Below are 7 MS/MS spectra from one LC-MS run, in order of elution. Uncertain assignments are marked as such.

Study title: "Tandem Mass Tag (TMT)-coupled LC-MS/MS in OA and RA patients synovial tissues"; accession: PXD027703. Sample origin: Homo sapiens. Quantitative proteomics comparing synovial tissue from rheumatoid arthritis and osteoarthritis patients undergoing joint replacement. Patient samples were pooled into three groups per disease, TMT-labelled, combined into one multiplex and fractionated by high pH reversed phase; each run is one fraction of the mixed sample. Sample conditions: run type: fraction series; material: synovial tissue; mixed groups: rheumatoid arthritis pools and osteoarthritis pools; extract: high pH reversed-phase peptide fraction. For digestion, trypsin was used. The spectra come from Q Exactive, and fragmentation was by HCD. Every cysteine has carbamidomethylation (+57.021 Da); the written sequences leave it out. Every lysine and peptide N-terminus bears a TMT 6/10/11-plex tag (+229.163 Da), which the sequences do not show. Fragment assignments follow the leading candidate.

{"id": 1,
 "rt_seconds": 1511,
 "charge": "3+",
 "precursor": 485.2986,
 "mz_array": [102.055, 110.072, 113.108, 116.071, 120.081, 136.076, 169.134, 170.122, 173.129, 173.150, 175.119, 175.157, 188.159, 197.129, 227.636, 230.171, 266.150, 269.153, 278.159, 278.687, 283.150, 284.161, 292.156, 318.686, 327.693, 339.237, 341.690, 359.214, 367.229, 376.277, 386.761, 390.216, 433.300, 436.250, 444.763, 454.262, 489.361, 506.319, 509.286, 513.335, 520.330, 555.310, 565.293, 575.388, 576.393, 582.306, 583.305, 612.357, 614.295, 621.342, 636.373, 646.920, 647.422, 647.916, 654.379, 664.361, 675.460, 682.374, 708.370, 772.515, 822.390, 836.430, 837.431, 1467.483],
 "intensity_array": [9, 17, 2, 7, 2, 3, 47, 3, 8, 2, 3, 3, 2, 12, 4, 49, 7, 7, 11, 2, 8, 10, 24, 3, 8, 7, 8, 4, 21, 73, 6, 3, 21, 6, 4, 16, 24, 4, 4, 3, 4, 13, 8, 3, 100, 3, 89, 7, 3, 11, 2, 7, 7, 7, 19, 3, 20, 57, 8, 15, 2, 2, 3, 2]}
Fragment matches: immonium E (102.055) | immonium H (110.072) | int VP-28 (169.134) | int VP (197.129) | b2(2+) (227.636) | cleaved tag (230.171) | int PVS-18 (266.150) | b3-18(2+) (283.150) | int PVS (284.161) | b3(2+) (292.156) | a1 (339.237) | b4(2+) (341.690) | b1 (367.229) | y1 (376.277) | y5(2+) (386.761) | b5(2+) (390.216) | b2-18 (436.250) | b2 (454.262) | y2 (489.361) | a3 (555.310) | b3-18 (565.293) | y3 (576.393) | b3 (583.305) | a4 (654.379) | b4-18 (664.361) | y4 (675.460) | b4 (682.374) | y5 (772.515)
Sequence: HSEVPVSLK
Probability correct: 0.99
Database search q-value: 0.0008
Residues whose order the peaks leave open: none

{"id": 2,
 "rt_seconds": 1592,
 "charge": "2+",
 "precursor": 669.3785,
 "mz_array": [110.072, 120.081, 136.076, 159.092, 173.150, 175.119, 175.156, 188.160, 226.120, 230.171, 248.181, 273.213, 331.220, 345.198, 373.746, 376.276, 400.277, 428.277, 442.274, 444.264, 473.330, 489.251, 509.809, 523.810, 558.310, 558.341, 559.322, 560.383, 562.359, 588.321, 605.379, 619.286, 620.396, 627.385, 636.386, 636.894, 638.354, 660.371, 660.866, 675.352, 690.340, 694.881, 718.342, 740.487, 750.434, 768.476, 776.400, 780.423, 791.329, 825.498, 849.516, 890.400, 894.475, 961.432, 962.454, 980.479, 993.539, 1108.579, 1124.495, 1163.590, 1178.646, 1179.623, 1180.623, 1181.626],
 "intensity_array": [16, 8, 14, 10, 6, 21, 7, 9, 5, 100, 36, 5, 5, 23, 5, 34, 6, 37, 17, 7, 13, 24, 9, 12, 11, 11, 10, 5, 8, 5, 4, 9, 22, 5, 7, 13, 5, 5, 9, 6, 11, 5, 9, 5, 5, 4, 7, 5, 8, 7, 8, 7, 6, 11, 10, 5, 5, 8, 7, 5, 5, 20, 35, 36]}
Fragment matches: immonium W (159.092) | cleaved tag (230.171) | y1 (376.276) | b3 (489.251) | y2 (562.359) | b4 (588.321) | p-18(2+) (660.371) | p-17(2+) (660.866) | b5 (675.352) | y4 (750.434) | b6 (776.400)
Sequence: SGDVSTWK
Probability correct: 0.60

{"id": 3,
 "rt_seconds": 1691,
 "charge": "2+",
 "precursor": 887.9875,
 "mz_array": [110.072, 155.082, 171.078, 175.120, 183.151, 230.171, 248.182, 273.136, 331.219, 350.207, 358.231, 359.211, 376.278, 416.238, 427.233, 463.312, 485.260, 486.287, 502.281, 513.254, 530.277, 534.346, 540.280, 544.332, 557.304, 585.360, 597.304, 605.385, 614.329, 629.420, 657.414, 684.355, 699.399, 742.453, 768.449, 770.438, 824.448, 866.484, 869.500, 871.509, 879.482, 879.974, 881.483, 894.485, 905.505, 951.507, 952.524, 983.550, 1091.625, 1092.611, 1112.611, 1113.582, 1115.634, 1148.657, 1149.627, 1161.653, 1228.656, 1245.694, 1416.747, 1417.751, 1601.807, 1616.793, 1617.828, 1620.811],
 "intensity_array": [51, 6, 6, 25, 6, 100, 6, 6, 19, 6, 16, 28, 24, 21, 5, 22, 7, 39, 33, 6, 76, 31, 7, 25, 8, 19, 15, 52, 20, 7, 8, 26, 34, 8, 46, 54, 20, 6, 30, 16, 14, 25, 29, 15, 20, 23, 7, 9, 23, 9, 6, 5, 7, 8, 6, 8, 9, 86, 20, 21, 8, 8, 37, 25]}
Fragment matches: y1 (175.120) | cleaved tag (230.171) | a1 (331.219) | b1 (359.211) | b2 (416.238) | y4-17 (427.233) | a3 (502.281) | b3-17 (513.254) | b3 (530.277) | y5-17 (540.280) | y5 (557.304) | y6-17 (597.304) | y6 (614.329) | b5 (684.355) | y8 (824.448) | p-17(2+) (879.482) | y9 (881.483) | b7 (894.485) | b8 (951.507) | y11 (1091.625) | y12 (1148.657) | b10 (1161.653) | y13-17 (1228.656) | y13 (1245.694) | y15 (1416.747) | y15+i (1417.751)
Sequence: EGNPGPLGPIGP(+15.99)P(+15.99)GVR
Probability correct: 0.75

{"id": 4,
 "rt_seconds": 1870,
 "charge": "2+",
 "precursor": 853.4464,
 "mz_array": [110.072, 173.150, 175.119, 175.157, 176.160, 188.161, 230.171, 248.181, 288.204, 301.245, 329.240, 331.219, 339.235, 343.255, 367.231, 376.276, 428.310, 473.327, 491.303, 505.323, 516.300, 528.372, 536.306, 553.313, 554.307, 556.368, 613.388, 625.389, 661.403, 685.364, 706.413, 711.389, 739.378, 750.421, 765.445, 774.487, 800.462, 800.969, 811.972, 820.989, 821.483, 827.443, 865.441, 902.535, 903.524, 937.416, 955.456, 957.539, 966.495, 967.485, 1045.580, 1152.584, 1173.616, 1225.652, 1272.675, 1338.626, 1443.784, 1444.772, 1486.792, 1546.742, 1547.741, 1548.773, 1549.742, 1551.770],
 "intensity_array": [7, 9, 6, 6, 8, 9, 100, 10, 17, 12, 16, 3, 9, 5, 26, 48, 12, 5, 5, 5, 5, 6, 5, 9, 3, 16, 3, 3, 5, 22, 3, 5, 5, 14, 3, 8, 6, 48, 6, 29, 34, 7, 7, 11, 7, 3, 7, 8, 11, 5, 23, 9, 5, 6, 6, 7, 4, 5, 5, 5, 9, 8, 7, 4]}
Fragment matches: immonium H (110.072) | cleaved tag (230.171) | a1 (339.235) | b1 (367.231) | y1 (376.276) | y2 (505.323) | b2 (553.313) | a3 (711.389) | b3 (739.378) | y5 (750.421) | y6 (865.441) | b5 (955.456) | y7 (966.495) | y8 (1152.584)
Sequence: HWWTDSSAEK isolated at M+1
Probability correct: 0.99
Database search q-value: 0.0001
Residues whose order the peaks leave open: S6-A8

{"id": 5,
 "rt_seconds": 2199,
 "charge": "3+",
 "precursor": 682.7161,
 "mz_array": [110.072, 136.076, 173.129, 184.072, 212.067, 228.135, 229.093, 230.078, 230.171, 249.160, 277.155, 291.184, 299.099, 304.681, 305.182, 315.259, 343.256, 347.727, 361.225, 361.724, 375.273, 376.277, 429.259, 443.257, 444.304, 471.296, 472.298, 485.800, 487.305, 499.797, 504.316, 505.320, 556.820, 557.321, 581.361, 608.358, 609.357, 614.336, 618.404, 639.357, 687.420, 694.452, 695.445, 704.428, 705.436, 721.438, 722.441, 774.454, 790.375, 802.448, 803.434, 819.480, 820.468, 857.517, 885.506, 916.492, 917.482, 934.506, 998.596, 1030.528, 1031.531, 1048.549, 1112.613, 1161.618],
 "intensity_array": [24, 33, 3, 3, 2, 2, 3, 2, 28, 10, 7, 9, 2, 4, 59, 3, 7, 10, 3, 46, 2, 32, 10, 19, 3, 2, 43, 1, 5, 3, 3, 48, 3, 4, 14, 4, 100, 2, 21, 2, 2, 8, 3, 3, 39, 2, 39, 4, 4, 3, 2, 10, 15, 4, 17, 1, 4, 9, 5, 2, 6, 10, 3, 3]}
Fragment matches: immonium H (110.072) | immonium Y (136.076) | int LN (228.135) | int NN (229.093) | int NN(+0.98) (230.078) | cleaved tag (230.171) | int LY-28 (249.160) | int LY (277.155) | b3(2+) (305.182) | a1 (315.259) | b1 (343.256) | b4(2+) (361.724) | y1 (376.277) | b5(2+) (443.257) | a2 (444.304) | b2 (472.298) | y2-18 (487.305) | b6(2+) (499.797) | y2 (505.320) | b7(2+) (556.820) | b7(2+)+i (557.321) | a3 (581.361) | b3 (609.357) | y3 (618.404) | y4-18 (687.420) | b4-18 (704.428) | y4 (705.436) | b4 (722.441) | y5-18 (802.448) | y5-17 (803.434) | y5 (820.468) | b5 (885.506) | y6-18 (916.492) | y6-17 (917.482) | y6 (934.506) | b6 (998.596) | y7-17 (1031.531) | y7 (1048.549)
Sequence: LEHLYLNNN(+0.98)SIEK
Probability correct: 0.50
Next best: LEHLYLNN(+0.98)NSIEK (prob. 0.45)
Too few site-determining ions to place the modification firmly.

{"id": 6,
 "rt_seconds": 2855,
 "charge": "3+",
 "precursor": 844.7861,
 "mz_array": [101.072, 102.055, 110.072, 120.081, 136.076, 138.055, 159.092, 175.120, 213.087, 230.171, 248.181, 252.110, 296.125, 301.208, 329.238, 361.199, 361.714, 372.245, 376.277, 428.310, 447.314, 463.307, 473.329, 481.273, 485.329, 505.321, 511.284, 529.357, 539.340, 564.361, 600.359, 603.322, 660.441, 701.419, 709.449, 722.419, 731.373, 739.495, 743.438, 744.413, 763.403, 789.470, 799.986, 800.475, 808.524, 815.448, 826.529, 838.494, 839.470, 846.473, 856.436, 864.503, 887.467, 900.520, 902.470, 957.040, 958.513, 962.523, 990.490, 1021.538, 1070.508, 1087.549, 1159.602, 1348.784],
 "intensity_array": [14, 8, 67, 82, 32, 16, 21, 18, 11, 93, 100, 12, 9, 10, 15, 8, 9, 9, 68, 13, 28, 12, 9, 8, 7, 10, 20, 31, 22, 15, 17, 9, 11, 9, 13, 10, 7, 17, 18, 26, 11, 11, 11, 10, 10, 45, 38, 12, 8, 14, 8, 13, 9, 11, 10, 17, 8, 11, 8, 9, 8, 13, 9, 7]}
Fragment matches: immonium Q (101.072) | immonium E (102.055) | immonium H (110.072) | immonium F (120.081) | cleaved tag (230.171) | b4(2+) (361.714) | y1 (376.277) | y2 (463.307) | b2 (481.273) | b7(2+) (511.284) | y3 (564.361) | y4 (701.419) | b4 (722.419) | y6 (887.467)
Sequence: NHLQLEGLFFTN(+0.98)GEHTSK isolated at M+1
Probability correct: 0.70
Next best: NHLQLEGLFFTNGEHTSK isolated at M+2 (prob. 0.10)
Deamidation and a 13C precursor both add about 1 Da.

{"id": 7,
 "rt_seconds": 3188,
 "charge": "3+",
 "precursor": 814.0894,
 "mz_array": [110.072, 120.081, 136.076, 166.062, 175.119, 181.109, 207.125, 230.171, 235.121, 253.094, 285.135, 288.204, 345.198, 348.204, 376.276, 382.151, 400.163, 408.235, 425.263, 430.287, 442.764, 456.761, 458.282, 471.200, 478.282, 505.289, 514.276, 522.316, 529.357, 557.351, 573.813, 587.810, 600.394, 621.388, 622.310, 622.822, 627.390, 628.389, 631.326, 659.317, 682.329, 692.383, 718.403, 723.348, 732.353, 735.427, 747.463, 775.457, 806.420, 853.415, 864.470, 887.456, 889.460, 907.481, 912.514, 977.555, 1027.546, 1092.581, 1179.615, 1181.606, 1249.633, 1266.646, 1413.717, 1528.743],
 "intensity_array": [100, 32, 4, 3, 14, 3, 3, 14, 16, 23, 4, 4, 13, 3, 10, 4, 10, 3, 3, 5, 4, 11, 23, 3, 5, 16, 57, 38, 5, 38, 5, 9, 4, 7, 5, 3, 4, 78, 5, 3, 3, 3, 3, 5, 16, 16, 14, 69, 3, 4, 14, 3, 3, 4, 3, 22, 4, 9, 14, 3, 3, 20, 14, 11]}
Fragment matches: immonium H (110.072) | immonium F (120.081) | y1 (175.119) | int PH-28 (207.125) | cleaved tag (230.171) | int PH (235.121) | int HD (253.094) | int FH (285.135) | y2 (288.204) | b1 (345.198) | int PHL (348.204) | int FHD (400.163) | y3-17 (408.235) | y3 (425.263) | a2 (430.287) | b6(2+) (456.761) | b2 (458.282) | int AFHD (471.200) | y4-17 (505.289) | b7(2+) (514.276) | y4 (522.316) | a3 (529.357) | b3 (557.351) | b8(2+) (587.810) | a4 (600.394) | y5 (621.388) | b4 (628.389) | b9(2+) (631.326) | y6-17 (718.403) | b11-18(2+) (723.348) | b11(2+) (732.353) | y6 (735.427) | a5 (747.463) | b5 (775.457) | b13(2+) (853.415) | y7 (864.470) | b6 (912.514) | y8 (977.555) | b7 (1027.546) | y9 (1092.581) | y10 (1179.615) | y11 (1266.646) | y12 (1413.717) | y13 (1528.743)
Sequence: DLVAFHDFSSDLENVPHLR
Probability correct: 0.99
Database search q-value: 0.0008
Residues whose order the peaks leave open: none